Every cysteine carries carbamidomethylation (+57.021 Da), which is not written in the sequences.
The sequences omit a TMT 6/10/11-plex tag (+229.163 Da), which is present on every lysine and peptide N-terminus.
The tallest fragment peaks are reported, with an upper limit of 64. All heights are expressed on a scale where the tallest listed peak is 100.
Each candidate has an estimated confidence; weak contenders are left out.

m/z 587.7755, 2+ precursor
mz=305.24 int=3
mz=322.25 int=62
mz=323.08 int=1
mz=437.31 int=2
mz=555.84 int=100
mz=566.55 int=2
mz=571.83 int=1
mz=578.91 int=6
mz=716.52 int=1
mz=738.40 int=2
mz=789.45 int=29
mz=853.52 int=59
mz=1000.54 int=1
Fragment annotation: y2 322.25 | b5 853.52 | precursor-H2O++ 578.91 | y2-NH3 305.24 | b4 738.40 | y3 437.31 | b6 1000.54
Likeliest peptide: TMM[+15.9949]EDFR (50%); else TM[+15.9949]MEDFR (45%)
From protein: Eukaryotic translation initiation factor 3 subunit B (EIF3B, P55884)
Precursor neutral mass: 1173.536 Da

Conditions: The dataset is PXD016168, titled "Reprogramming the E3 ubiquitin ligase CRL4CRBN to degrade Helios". Organism(s): Homo sapiens. Sample conditions: run type: fraction series; strain: Jurkat; material: cells; health: T-cell acute lymphoblastic leukemia cell line; time: 4 hours; tmt channels: vehicle (DMSO) x3, ALV1 1 µM, ALV2 1 µM; fraction: 19. Peptides were generated by digestion with trypsin. Instrument: Orbitrap Fusion Lumos; fragmentation: CID. Fragment masses are of low resolution, good to about 0.5 m/z.